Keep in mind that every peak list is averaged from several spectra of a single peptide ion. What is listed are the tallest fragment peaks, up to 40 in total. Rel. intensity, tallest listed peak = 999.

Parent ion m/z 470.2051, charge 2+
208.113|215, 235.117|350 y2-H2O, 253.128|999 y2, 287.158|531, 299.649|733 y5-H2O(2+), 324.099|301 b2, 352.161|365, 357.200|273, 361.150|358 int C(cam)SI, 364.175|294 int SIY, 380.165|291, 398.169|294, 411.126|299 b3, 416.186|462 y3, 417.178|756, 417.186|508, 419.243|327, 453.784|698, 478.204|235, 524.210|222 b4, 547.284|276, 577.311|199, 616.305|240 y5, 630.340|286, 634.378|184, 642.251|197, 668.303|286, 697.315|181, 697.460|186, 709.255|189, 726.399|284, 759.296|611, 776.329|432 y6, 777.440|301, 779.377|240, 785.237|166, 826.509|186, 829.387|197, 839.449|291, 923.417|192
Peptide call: YC(cam)SIYPH [firm]
Modified residues: carbamidomethylation on C2
Chemical formula: C43H58N10O12S
Calculated mass: 938.3956 Da
Share of listed intensity explained: 34%
Bonds covered: 5 of 6

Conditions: Species sampled: Zea mays. Note that fragmentation was by CID.